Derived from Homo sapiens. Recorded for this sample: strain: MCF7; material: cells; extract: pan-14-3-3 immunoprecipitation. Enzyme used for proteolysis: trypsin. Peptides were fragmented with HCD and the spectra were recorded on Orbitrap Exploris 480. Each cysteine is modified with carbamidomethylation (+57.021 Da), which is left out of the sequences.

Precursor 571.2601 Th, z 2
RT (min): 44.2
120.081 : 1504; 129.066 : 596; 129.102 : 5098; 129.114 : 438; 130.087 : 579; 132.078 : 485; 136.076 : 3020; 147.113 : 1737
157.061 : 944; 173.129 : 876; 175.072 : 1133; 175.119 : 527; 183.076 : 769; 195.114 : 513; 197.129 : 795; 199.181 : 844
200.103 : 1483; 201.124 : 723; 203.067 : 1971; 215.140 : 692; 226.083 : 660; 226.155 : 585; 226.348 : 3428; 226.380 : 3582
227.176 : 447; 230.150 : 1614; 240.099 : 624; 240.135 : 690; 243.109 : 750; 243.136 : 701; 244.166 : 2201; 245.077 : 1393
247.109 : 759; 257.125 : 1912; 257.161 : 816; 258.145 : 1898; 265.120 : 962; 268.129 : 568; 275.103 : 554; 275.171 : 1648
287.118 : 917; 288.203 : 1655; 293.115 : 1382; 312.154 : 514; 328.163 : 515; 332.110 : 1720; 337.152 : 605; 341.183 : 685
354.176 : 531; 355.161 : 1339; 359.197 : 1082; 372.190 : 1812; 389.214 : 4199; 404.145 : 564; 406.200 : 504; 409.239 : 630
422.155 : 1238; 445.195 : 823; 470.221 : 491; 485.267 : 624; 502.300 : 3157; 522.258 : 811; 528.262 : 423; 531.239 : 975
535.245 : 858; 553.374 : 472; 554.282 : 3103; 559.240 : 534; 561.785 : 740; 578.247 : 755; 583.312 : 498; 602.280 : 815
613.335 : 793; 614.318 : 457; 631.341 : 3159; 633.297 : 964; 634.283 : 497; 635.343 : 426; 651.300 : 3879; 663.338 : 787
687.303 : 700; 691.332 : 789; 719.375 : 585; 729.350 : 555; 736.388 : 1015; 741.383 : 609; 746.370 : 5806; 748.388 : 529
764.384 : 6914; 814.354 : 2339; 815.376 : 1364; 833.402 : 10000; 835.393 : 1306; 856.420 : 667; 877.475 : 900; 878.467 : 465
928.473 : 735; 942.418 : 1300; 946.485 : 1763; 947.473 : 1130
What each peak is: y2 +HM 287.118; y4 +PF 531.239; y5 +A 602.280; y7 +PD 814.354; y9 +GA 942.418; b2 +AQ 200.103; b3 +G 257.125; b4 +A 328.163; b2-NH3 183.076; b3-NH3 240.099; F immonium 120.081
Peptide: AQGAPDAPFHM [90%]
Share of listed intensity explained: 10%; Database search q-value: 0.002; Protein match: Pleckstrin homology domain-containing family G member 2 (PLEKHG2, Q9H7P9); Protein's organism: Homo sapiens; Order not fixed by the main ion series: A1-Q2, P5-D6, P8-F9, H10-M11
Further peaks fit a co-eluting peptide: TKEYELLSDELNQK [z=3] - y1 147.113; b2 230.150; y2 275.171; b3 359.197; y3 389.214; y4 502.300; b4 522.258; y5 631.341; b5 651.300; y6 746.370; b6 764.384; y7 833.402; y8 946.485